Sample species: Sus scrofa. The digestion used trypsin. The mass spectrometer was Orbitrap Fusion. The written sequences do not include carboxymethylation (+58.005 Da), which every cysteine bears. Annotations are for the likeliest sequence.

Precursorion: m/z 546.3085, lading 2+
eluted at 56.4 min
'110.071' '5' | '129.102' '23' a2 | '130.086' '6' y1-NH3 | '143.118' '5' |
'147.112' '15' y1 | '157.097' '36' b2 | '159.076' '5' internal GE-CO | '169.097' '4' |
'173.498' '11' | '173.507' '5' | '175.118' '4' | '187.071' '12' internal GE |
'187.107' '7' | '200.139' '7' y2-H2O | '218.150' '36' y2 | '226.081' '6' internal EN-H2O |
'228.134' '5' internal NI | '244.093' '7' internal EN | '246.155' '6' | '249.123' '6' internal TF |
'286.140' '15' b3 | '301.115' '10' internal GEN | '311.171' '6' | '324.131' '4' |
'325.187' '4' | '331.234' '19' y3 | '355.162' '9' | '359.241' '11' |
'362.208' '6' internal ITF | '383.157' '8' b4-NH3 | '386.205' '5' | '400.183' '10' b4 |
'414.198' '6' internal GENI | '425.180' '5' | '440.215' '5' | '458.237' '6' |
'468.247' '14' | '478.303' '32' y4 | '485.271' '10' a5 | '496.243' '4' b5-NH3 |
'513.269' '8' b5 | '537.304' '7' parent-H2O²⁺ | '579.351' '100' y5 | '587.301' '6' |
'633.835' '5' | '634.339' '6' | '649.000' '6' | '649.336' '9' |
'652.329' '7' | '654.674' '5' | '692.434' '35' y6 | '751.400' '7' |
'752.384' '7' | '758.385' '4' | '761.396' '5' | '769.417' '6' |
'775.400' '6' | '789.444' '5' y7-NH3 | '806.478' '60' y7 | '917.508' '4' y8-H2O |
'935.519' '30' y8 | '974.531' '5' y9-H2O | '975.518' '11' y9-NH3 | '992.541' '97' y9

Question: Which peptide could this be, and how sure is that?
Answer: VGENITFIAK, 0.99

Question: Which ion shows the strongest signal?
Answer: m/z 579.351 represents y5, namely the last 5 residues (TFIAK), charge 1+.

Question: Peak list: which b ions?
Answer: b2, b3, b4 and b5.

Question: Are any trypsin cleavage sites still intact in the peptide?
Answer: Zero.

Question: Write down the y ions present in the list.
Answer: y1, y2, y3, y4, y5, y6, y7, y8 and y9.